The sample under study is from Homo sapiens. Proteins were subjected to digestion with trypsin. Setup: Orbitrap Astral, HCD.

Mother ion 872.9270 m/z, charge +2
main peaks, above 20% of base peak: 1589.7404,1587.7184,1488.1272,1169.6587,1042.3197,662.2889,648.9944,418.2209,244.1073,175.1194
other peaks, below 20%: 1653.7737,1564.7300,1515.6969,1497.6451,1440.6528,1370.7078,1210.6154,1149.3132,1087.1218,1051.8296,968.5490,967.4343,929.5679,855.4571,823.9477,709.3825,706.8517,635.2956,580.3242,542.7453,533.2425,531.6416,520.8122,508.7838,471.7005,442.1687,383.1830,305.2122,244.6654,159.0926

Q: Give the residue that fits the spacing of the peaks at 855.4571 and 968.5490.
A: Observed difference: 113.0919. Matching residue: leucine or isoleucine (L/I). Residue mass: 113.0841.

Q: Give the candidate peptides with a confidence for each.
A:
1) [+304.2071]-SSTFQIDEDGWR 99%

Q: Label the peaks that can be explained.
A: 159.0926 immonium W, 175.1194 y1+, 418.2209 y3+, 533.2425 y4+, 580.3242 b3+, 662.2889 y5+, 709.3825 b4-H2O+, 855.4571 b5+, 968.5490 b6+

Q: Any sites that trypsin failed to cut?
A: Zero missed sites.